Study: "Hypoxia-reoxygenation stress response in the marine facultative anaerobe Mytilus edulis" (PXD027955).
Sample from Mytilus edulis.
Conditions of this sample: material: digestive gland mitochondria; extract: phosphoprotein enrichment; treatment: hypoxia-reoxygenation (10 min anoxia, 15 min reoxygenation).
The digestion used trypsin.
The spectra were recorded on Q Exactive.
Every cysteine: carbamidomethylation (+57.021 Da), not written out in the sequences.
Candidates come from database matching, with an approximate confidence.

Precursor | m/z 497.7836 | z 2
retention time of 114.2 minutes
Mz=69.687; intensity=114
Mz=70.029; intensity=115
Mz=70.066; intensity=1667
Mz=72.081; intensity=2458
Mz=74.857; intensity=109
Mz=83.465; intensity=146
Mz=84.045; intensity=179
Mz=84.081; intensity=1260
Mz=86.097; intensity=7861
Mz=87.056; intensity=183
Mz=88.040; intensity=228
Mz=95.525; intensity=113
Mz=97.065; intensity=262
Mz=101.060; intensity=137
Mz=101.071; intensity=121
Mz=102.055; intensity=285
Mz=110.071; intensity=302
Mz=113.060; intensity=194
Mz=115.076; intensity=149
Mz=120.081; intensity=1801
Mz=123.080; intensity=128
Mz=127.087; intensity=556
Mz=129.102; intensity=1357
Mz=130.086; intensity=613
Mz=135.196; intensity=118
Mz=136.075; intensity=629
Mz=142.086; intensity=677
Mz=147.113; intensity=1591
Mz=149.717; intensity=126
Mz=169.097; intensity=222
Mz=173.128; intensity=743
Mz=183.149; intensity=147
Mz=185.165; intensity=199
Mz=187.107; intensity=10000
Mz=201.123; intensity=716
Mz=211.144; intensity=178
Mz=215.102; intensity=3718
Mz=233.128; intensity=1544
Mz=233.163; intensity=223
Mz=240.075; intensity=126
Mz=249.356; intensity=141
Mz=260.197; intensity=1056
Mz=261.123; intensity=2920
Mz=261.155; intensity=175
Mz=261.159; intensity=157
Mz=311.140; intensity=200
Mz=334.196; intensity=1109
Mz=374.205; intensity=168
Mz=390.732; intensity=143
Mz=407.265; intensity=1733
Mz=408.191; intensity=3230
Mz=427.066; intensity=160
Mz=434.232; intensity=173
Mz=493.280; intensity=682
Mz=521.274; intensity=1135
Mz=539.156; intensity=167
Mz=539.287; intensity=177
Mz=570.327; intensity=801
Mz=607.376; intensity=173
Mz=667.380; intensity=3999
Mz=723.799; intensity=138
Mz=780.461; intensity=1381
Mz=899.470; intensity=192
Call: DVLPYFLK
Posterior probability: 65%
Runners-up: DVLPYFIK [30%]
Measured neutral mass: 993.553 Da
Marked peaks (best match):
ion	m/z
imm(P)	70.066
imm(V)	72.081
imm(K-17)	84.081
imm(L/I)	86.097
a1	88.040
imm(F)	120.081
y1-18	129.102
y1-17	130.086
imm(Y)	136.075
y1	147.113
int LP-28	183.149
a2	187.107
int LP	211.144
b2	215.102
int PY-28	233.128
int FL-28	233.163
y2	260.197
int PY	261.123
int FL	261.159
int YF	311.140
y5^2	334.196
int LPY	374.205
y6^2	390.732
y3	407.265
int PYF	408.191
int LPYF	521.274
y4	570.327
y5	667.380
y6	780.461